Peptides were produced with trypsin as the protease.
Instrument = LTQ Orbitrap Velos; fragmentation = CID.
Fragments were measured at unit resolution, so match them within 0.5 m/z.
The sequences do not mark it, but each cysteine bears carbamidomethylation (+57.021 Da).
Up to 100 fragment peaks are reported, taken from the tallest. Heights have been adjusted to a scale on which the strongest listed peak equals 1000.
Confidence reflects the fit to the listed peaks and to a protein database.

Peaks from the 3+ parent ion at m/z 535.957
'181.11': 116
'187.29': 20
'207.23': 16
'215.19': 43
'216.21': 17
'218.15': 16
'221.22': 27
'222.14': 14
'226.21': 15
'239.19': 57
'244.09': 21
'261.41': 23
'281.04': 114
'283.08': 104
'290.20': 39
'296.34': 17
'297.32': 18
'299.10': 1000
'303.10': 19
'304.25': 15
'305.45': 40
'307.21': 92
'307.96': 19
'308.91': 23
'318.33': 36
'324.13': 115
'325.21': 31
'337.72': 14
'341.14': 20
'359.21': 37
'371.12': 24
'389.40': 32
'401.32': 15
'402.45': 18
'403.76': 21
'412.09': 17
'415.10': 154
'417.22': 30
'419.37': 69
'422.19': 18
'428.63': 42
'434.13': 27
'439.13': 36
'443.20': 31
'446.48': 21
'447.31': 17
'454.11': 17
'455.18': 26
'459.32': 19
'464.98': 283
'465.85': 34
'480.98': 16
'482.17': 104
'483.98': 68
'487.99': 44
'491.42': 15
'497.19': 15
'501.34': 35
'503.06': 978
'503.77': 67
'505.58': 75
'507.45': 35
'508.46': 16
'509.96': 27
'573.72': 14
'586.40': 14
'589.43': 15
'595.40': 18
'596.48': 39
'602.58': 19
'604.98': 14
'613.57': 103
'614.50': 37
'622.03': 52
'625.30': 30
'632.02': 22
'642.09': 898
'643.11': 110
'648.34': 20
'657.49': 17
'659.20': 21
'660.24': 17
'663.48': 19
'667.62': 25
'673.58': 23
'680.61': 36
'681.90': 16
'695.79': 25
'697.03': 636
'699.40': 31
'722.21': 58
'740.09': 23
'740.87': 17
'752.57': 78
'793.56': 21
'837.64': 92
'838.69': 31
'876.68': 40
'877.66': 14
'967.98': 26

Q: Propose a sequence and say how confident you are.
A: YCGPYKPPNILKR (prob. 0.95)

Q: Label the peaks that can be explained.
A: 324.13 is b2, 419.37 is y7++, 482.17 is b8++, 613.57 is y10++, 642.09 is y11++, 837.64 is y7, 838.69 is y7 13C

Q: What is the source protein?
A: N(4)-(Beta-N-acetylglucosaminyl)-L-asparaginase (A0A8D0JBE0), residues 175 to 187; it is shared, with other genes numbering 4.

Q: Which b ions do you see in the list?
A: b2 and b8.